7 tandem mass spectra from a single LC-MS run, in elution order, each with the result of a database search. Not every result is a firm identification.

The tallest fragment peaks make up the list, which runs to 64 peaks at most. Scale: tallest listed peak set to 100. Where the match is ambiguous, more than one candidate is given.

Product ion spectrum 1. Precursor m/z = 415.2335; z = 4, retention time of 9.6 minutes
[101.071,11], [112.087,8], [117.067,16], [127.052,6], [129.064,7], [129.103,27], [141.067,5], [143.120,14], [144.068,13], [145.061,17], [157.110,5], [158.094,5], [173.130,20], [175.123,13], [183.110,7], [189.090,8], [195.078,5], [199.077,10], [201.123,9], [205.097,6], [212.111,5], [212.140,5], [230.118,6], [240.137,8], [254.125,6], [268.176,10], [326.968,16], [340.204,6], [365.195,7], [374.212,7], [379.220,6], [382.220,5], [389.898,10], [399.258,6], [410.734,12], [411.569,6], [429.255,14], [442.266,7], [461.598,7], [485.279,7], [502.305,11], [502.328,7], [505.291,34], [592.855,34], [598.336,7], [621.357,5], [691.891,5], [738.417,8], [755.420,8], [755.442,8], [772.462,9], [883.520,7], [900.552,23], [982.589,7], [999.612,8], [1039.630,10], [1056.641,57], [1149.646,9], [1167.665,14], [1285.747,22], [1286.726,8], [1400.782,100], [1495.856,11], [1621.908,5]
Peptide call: GSLDTQGVKNRKQAR
Confidence in the match: very high, 99%
Modifications: none | Molecular formula: C67H120N26O23 | Cleavages seen: 10 of 14 | Order not fixed by the main ion series: G1-S2, N10-R11, Q13-R15
Peak identities: y3 374.212, y4 502.305, y6 772.462, y7 900.552, y8 999.612, y9 1056.641, y10^2 592.855, y11 1285.747, y11^3 429.255, y12 1400.782, y13^3 505.291, y13^4 379.220, b2 145.061, y1-18 157.110, y1-17 158.094, y4-17 485.279, y6-17 755.420, y7-17 883.520, y7-17^2 442.266, y8-17 982.589, y10-17 1167.665, y12-18^2 691.891, y13-18 1495.856, b2-18 127.052, b3-18 240.137, a2 117.067, parent-18^4 410.734, int. SL-28 173.130, int. SL 201.123, imm(Q) 101.071, imm(R-17) 112.087

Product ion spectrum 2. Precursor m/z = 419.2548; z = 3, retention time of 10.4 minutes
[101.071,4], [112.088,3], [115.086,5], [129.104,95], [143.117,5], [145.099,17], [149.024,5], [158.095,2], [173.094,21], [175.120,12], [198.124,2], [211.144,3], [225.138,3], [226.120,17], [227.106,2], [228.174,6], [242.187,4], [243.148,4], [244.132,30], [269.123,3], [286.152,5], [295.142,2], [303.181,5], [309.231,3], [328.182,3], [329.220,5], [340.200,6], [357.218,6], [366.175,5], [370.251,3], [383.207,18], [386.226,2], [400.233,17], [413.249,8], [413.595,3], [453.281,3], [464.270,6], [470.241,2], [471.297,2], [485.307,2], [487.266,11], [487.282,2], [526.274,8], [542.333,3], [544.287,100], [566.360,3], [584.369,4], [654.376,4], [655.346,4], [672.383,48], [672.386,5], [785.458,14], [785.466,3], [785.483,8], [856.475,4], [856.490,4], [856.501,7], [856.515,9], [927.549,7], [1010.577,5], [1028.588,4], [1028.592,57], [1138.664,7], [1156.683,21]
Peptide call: VKTAALKGSPQR
Confidence in the match: very high, 99%
Modifications: none | Molecular formula: C54H98N18O16 | Cleavages seen: 11 of 11 | Order not fixed by the main ion series: none
Peak identities: y1 175.120, y2 303.181, y3 400.233, y4 487.266, y4^2 244.132, y5 544.287, y6 672.383, y7 785.466, y8 856.501, y9 927.549, y9^2 464.270, y10 1028.588, y11 1156.683, b2 228.174, b3 329.220, b5 471.297, b6 584.369, b9 856.515, y1-17 158.095, y2-17 286.152, y3-17 383.207, y4-17 470.241, y5-18 526.274, y6-18 654.376, y6-17 655.346, y6-17^2 328.182, y10-18 1010.577, y11-18 1138.664, b2-17 211.144, b5-18 453.281, b6-18 566.360, parent-18^3 413.249, int. TA-28 145.099, int. TA 173.094, int. PQ-28 198.124, int. PQ 226.120, int. LK 242.187, int. TAAL 357.218, imm(Q) 101.071, imm(R-17) 112.088

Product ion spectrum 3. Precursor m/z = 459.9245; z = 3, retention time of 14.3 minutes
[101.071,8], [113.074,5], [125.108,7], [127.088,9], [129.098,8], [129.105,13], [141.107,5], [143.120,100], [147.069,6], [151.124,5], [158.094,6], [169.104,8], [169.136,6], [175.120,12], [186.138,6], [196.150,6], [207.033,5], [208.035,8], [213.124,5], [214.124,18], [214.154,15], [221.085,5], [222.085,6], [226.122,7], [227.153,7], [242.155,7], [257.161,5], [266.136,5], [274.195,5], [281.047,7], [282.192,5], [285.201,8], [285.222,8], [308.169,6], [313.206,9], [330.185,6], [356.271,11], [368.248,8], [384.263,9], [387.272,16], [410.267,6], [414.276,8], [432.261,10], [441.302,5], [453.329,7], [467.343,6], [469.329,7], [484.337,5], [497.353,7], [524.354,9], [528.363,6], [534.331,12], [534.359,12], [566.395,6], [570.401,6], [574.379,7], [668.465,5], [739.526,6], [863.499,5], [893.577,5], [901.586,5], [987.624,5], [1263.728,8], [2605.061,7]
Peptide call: NANKSSNKFIVR
Confidence in the match: moderate, 65%
Peak identities: y1 175.120, y3 387.272, y4 534.331, y7 863.499, y7^2 432.261, y11 1263.728, y2-17 257.161, a2 158.094

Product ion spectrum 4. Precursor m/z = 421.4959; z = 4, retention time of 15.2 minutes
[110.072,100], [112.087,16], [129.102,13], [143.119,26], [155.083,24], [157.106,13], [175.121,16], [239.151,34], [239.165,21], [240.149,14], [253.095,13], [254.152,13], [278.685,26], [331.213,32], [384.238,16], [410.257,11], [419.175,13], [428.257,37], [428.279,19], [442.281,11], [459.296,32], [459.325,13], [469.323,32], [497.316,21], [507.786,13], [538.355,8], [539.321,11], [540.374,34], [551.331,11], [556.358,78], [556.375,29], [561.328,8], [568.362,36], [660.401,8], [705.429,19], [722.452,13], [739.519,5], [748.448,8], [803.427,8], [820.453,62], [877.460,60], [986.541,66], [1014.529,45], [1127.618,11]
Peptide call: VRQLAHDGHLPGVRK
Confidence in the match: high, 95%
Modifications: none | Molecular formula: C73H123N27O19 | Cleavages seen: 9 of 14 | Protein's organism: Mycobacterium tuberculosis | Order not fixed by the main ion series: V1-Q3, G12-K15
Peak identities: y4 459.296, y5 556.358, y5^2 278.685, b3 384.238, b4 497.316, b5 568.362, b6 705.429, b7 820.453, b8 877.460, b9 1014.529, b10 1127.618, y1-18 129.102, y4-17 442.281, y5-17 539.321, b2-17 239.151, b5-17 551.331, b7-17 803.427, a9 986.541, int. PG 155.083, int. HD 253.095, int. PGV 254.152, int. PGVR 410.257, imm(H) 110.072, imm(R-17) 112.087

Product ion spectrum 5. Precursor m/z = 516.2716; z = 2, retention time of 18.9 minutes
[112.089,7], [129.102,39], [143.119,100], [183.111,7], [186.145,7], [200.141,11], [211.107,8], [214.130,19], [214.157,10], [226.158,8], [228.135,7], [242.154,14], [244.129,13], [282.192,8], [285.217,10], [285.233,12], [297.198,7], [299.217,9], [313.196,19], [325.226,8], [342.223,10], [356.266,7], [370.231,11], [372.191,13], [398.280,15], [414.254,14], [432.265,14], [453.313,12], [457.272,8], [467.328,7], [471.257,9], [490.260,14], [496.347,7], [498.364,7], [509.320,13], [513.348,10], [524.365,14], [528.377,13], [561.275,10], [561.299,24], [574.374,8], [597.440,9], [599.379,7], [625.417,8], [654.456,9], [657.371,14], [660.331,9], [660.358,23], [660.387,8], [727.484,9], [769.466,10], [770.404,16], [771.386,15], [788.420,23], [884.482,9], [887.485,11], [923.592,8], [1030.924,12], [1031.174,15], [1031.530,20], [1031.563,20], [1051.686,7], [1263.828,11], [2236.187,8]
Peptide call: SGVQVAKVDE
Confidence in the match: very high, 98%
Modifications: none | Molecular formula: C43H74N12O17 | Cleavages seen: 7 of 9 | Protein's organism: Mycobacterium tuberculosis | Order not fixed by the main ion series: S1-G2, K7-V8
Peak identities: y4 490.260, y6 660.358, y7 788.420, y8 887.485, b3 244.129, b4 372.191, b5 471.257, b8 769.466, b9 884.482, y7-18 770.404, y7-17 771.386

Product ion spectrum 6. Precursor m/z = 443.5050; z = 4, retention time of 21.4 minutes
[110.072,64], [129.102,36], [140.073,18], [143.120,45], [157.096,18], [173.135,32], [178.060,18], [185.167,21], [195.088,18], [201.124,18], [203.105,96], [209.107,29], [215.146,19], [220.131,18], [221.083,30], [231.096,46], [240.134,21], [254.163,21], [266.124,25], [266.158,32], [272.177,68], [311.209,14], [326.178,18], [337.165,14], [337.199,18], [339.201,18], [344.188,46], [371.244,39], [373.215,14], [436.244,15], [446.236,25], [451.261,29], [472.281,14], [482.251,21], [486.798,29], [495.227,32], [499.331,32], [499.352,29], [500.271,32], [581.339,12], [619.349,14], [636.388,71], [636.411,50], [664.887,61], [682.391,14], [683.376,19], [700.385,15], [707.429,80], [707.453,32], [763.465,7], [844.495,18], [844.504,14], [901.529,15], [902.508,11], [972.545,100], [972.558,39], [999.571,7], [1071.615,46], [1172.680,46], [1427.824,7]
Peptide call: TELVGVTVAGHAHKVPR
Confidence in the match: very high, 99%
Modifications: none | Molecular formula: C78H131N25O22 | Cleavages seen: 13 of 16 | Protein's organism: Mycobacterium tuberculosis | Order not fixed by the main ion series: T1-E2, V15-R17
Peak identities: y3 371.244, y4 499.331, y5 636.388, y6 707.429, y7 844.495, y8 901.529, y8^2 451.261, y9 972.545, y10 1071.615, y11 1172.680, y13^2 664.887, y14 1427.824, b2 231.096, b3 344.188, b5 500.271, b7 700.385, y2-18 254.163, b5-18 482.251, b6-18 581.339, a2 203.105, int. VG-28 129.102, int. VG 157.096, int. GH 195.088, int. VT 201.124, int. AGH 266.124, int. AHK 337.199, imm(H) 110.072

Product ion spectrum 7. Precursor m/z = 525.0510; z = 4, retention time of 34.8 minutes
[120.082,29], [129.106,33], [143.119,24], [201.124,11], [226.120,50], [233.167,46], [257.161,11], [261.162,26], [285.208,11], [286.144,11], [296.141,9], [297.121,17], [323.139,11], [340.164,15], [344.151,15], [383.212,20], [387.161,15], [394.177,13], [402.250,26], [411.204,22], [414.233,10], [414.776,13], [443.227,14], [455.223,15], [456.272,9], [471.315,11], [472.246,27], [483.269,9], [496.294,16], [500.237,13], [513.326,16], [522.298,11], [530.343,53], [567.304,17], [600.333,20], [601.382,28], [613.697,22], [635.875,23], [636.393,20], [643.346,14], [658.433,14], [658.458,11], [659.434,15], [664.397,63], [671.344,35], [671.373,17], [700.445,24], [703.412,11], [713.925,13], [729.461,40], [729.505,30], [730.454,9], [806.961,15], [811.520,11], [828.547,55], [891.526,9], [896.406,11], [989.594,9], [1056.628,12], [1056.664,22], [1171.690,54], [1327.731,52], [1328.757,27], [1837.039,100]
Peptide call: LFPQGGAVGVDDLVAKGAVRK
Confidence in the match: very high, 99%
Modifications: none | Molecular formula: C94H157N27O27 | Cleavages seen: 11 of 20 | Protein's organism: Mycobacterium tuberculosis | Order not fixed by the main ion series: L1-F2, P3-A7, G17-K21
Peak identities: y5 530.343, y6 658.433, y7 729.461, y8 828.547, y8^2 414.776, y9^2 471.315, y10 1056.664, y11 1171.690, y12^2 635.875, y13^2 664.397, y14^2 713.925, y19 1837.039, b2 261.162, b7 671.344, y5-17^2 257.161, y8-17 811.520, a2 233.167, int. PQ 226.120, int. PQGG 340.164, imm(F) 120.082

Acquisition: A mycobacterial DNA-binding protein with a long lysine-rich intrinsically disordered region was analysed for post-translational modifications by limited trypsin proteolysis. The native mycobacterial protein was compared with a recombinant version expressed in E. coli, which lacked the lysine methylation. Purified protein subjected to limited proteolysis with trypsin; peptides analysed by LC-MS/MS on a TripleTOF 5600. Enzyme: trypsin. Spectra were acquired on TripleTOF 5600.